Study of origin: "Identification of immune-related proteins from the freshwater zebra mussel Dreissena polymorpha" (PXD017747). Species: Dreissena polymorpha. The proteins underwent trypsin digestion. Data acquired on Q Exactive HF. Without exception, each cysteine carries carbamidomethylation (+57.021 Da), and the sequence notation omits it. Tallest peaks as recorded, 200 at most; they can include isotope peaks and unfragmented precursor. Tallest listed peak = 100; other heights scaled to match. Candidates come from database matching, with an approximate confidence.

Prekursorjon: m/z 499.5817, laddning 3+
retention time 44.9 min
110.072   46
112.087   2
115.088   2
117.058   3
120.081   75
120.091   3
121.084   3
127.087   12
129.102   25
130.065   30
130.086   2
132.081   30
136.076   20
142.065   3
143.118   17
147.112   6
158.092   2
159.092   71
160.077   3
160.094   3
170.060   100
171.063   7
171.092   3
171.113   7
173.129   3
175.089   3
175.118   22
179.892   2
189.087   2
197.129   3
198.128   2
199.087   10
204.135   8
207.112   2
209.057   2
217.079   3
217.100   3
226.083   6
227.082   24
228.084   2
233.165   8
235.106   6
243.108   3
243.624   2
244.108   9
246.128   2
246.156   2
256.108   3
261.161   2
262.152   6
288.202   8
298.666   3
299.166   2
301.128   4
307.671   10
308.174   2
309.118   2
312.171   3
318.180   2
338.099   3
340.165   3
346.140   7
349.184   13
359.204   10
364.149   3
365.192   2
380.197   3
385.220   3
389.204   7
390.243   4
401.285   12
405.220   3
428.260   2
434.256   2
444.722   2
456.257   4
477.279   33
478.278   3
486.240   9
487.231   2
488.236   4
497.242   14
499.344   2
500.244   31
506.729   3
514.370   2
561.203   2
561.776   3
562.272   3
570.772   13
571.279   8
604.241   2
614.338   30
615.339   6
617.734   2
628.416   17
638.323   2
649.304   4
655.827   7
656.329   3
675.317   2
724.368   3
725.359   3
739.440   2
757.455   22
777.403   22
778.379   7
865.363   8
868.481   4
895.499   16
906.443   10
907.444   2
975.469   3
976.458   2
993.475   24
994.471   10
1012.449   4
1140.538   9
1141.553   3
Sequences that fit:
#1 WGLFSEYHSSRK [99%]
Modified residues: none
Chemical formula: C69H97N19O19
Calculated mass: 1495.7208 Da
Matched intensity: 51%
Source protein: VWFA domain-containing protein (DPMN_143807, A0A9D4JKC9)
Location: 152-163
Taxon: Dreissena polymorpha
Marked peaks:
immonium H: 110.072
immonium R-17: 112.087
immonium F: 120.081
immonium F isotope: 121.084
y1-18: 129.102
y1-17: 130.086
immonium Y: 136.076
internal GL-28: 143.118
y1: 147.112
immonium W: 159.092
immonium W isotope: 160.094
internal GL: 171.113
internal FS-28: 207.112
internal LF-28: 233.165
internal FS: 235.106
b2: 244.108
internal LF: 261.161
y5-18^2: 298.666
internal YH: 301.128
y5^2: 307.671
y5^2 isotope: 308.174
internal GLF: 318.180
internal FSE-18: 346.140
internal FSE: 364.149
y6-18^2: 380.197
y6^2: 389.204
y3: 390.243
y7-18^2: 444.722
y4: 477.279
y4 isotope: 478.278
y8-18^2: 488.236
y8^2: 497.242
y9-18^2: 561.776
y9-18^2 isotope: 562.272
y9^2: 570.772
y9^2 isotope: 571.279
y5: 614.338
y5 isotope: 615.339
y11^2: 655.827
y11^2 isotope: 656.329
y6: 777.403
y7: 906.443
y7 isotope: 907.444
y8-18: 975.469
y8-17: 976.458
y8: 993.475
y8 isotope: 994.471
y9: 1140.538